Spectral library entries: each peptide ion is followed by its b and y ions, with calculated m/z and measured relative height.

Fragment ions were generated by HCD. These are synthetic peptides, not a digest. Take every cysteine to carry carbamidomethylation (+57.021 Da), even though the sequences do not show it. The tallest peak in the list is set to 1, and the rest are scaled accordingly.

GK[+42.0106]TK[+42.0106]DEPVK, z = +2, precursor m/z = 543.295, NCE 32
#1 (147.113 1.000) (y1+)
#2 (228.134 0.340) (b2+)
#3 (246.181 0.180) (y2+)
#4 (343.234 0.430) (y3+)
#5 (372.182 0.140) (b6++)
#6 (472.277 0.170) (y4+)
#7 (587.304 0.180) (y5+)
#8 (614.314 0.440) (b5+)
#9 (743.357 1.000) (b6+)
#10 (840.410 0.190) (b7+)
#11 (939.478 0.310) (b8+)

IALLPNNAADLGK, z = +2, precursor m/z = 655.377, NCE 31
#1 (147.113 0.030) (y1+)
#2 (185.128 0.570) (b2+)
#3 (204.134 0.040) (y2+)
#4 (298.213 0.810) (b3+)
#5 (317.218 0.060) (y3+)
#6 (411.297 0.040) (b4+)
#7 (432.245 0.040) (y4+)
#8 (450.233 0.290) (y9++)
#9 (503.282 0.050) (y5+)
#10 (506.775 0.080) (y10++)
#11 (574.320 0.030) (y6+)
#12 (688.362 0.040) (y7+)
#13 (802.405 0.050) (y8+)
#14 (899.458 1.000) (y9+)
#15 (1012.542 0.110) (y10+)
#16 (1125.626 0.040) (y11+)
#17 (1196.663 0.020) (y12+)

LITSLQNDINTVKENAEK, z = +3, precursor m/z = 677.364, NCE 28
#1 (147.113 0.040) (y1+)
#2 (227.175 0.350) (b2+)
#3 (276.155 0.030) (y2+)
#4 (328.223 0.070) (b3+)
#5 (347.193 0.030) (y3+)
#6 (415.255 0.030) (b4+)
#7 (461.235 0.040) (y4+)
#8 (516.770 0.010) (y9++)
#9 (573.312 0.040) (y10++)
#10 (590.278 0.070) (y5+)
#11 (630.825 0.030) (y11++)
#12 (687.847 0.180) (y12++)
#13 (718.373 0.110) (y6+)
#14 (751.876 0.280) (y13++)
#15 (808.418 0.230) (y14++)
#16 (817.441 0.040) (y7+)
#17 (851.934 0.290) (y15++)
#18 (902.458 1.000) (y16++)
#19 (918.489 0.050) (y8+)
#20 (959.000 0.050) (y17++)
#21 (1032.532 0.100) (y9+)
#22 (1145.616 0.040) (y10+)
#23 (1260.643 0.030) (y11+)
#24 (1374.686 0.060) (y12+)

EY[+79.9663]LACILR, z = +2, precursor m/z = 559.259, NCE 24
#1 (175.119 0.270) (y1+)
#2 (288.203 0.610) (y2+)
#3 (373.080 0.180) (b2+)
#4 (373.223 0.020) (y6++)
#5 (401.287 0.620) (y3+)
#6 (486.164 0.090) (b3+)
#7 (557.201 0.060) (b4+)
#8 (561.318 1.000) (y4+)
#9 (632.355 0.710) (y5+)
#10 (717.231 0.020) (b5+)
#11 (745.439 0.410) (y6+)
#12 (830.315 0.020) (b6+)
#13 (943.399 0.010) (b7+)
#14 (988.469 0.030) (y7+)

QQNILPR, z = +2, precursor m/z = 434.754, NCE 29
#1 (175.119 0.210) (y1+)
#2 (257.124 0.070) (b2+)
#3 (272.172 0.890) (y2+)
#4 (371.167 0.020) (b3+)
#5 (385.256 1.000) (y3+)
#6 (498.340 0.300) (y4+)
#7 (612.383 0.930) (y5+)
#8 (740.441 0.090) (y6+)

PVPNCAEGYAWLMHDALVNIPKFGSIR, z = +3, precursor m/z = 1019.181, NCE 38
#1 (175.119 0.290) (y1+)
#2 (197.128 0.180) (b2+)
#3 (288.203 0.050) (y2+)
#4 (294.181 0.010) (b3+)
#5 (375.235 0.040) (y3+)
#6 (402.740 0.010) (y7++)
#7 (432.257 0.130) (y4+)
#8 (568.255 0.130) (b5+)
#9 (579.325 0.180) (y5+)
#10 (707.420 0.080) (y6+)
#11 (783.941 0.050) (y14++)
#12 (804.473 1.000) (y7+)
#13 (825.356 0.030) (b8+)
#14 (917.557 0.140) (y8+)
#15 (988.419 0.020) (b9+)
#16 (1031.600 0.360) (y9+)
#17 (1130.668 0.250) (y10+)
#18 (1144.604 0.010) (y20++)
#19 (1243.752 0.160) (y11+)
#20 (1314.789 0.290) (y12+)
#21 (1429.816 0.190) (y13+)
#22 (1566.875 0.120) (y14+)
#23 (1697.916 0.080) (y15+)
#24 (1811.000 0.030) (y16+)

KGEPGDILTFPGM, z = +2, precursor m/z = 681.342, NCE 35
#1 (150.058 0.040) (y1+)
#2 (207.080 0.050) (y2+)
#3 (304.133 1.000) (y3+)
#4 (315.166 0.040) (b3+)
#5 (451.201 0.070) (y4+)
#6 (456.245 0.010) (b9++)
#7 (584.267 0.030) (b6+)
#8 (697.352 0.040) (b7+)
#9 (810.436 0.030) (b8+)
#10 (911.483 0.040) (b9+)
#11 (1058.552 0.110) (b10+)

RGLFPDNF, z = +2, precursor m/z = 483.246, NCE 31
#1 (166.086 0.210) (y1+)
#2 (280.129 0.040) (y2+)
#3 (327.214 0.140) (b3+)
#4 (474.282 1.000) (b4+)
#5 (492.209 0.040) (y4+)
#6 (571.335 0.010) (b5+)
#7 (686.362 0.490) (b6+)
#8 (800.405 0.210) (b7+)

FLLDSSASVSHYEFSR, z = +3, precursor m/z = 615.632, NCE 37
#1 (175.119 0.310) (y1+)
#2 (261.160 0.510) (b2+)
#3 (262.151 0.050) (y2+)
#4 (409.219 0.240) (y3+)
#5 (419.696 0.120) (y6++)
#6 (463.212 0.230) (y7++)
#7 (538.262 0.280) (y4+)
#8 (556.262 0.190) (y9++)
#9 (591.781 0.140) (y10++)
#10 (635.297 0.120) (y11++)
#11 (678.813 0.210) (y12++)
#12 (701.325 0.610) (y5+)
#13 (736.326 0.110) (y13++)
#14 (792.868 0.090) (y14++)
#15 (838.384 0.360) (y6+)
#16 (925.416 1.000) (y7+)
#17 (1024.485 0.340) (y8+)
#18 (1111.517 0.560) (y9+)
#19 (1182.554 0.240) (y10+)
#20 (1269.586 0.100) (y11+)
#21 (1356.618 0.110) (y12+)

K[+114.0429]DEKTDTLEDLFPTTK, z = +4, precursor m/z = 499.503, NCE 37
#1 (147.113 0.160) (y1+)
#2 (223.634 0.240) (y4++)
#3 (248.160 0.340) (y2+)
#4 (349.208 0.250) (y3+)
#5 (416.196 0.030) (b6++)
#6 (446.261 1.000) (y4+)
#7 (466.720 0.140) (b7++)
#8 (523.262 0.050) (b8++)
#9 (587.783 0.040) (b9++)
#10 (593.329 0.190) (y5+)
#11 (615.310 0.070) (b4+)
#12 (706.413 0.020) (y6+)
#13 (775.373 0.010) (b12++)
#14 (821.440 0.020) (y7+)
#15 (831.384 0.090) (b6+)
#16 (932.432 0.170) (b7+)
#17 (1045.516 0.050) (b8+)
#18 (1174.559 0.020) (b9+)
#19 (1289.586 0.070) (b10+)